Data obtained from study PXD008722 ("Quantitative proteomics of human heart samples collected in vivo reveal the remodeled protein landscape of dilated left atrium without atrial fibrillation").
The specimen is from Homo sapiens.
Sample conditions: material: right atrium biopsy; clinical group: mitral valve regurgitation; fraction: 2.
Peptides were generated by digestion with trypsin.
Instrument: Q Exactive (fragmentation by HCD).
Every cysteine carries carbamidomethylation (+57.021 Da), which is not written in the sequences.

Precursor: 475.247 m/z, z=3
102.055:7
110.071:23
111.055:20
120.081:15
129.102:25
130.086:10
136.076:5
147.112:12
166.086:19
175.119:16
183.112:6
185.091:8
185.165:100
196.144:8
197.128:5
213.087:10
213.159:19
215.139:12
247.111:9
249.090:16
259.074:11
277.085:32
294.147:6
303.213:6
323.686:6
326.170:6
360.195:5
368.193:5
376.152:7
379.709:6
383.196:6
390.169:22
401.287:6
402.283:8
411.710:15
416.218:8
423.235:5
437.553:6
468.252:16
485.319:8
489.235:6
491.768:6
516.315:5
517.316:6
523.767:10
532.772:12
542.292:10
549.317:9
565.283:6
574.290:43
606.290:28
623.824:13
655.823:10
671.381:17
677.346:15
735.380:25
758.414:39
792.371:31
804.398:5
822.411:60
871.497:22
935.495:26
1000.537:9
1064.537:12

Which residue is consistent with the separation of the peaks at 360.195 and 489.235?
The distance between the peaks is 129.040, which fits the residue mass of glutamate (E), 129.043.

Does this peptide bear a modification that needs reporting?
Yes. On the peptide: oxidation on M3 and oxidation on M9.

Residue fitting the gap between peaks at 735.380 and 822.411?
Peak-to-peak difference 87.031; matches serine (S), residue mass 87.032.

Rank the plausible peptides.
LVM(+15.99)ELSGEM(+15.99)VRK (confidence 0.99)

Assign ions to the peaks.
185.165 is a2; 822.411 is y7; 574.290 is y10-CH4SO 2+; 758.414 is y7-CH4SO; 277.085 is int. M(+15.99)E; 606.290 is y10 2+; 935.495 is y8; 735.380 is y6; 129.102 is y1-H2O; 871.497 is y8-CH4SO; 390.169 is int. M(+15.99)EL; 213.159 is b2; 671.381 is y6-CH4SO; 468.252 is y8 2+; 249.090 is int. M(+15.99)E-CO; 411.710 is y7 2+; 623.824 is y11-CH4SO 2+; 147.112 is y1; 1064.537 is y9; 532.772 is y9 2+; 259.074 is int. M(+15.99)E-H2O; 655.823 is y11 2+; 523.767 is y9-H2O 2+; 130.086 is y1-NH3; 1000.537 is y9-CH4SO; 549.317 is y4; 247.111 is int. VM(+15.99); 402.283 is y3; 485.319 is y4-CH4SO; 376.152 is int. VM(+15.99)E; 102.055 is immonium E; 379.709 is y7-CH4SO 2+; 489.235 is b4; 303.213 is y2; 437.553 is y11 3+; 360.195 is b3; 804.398 is y7-H2O; 368.193 is y6 2+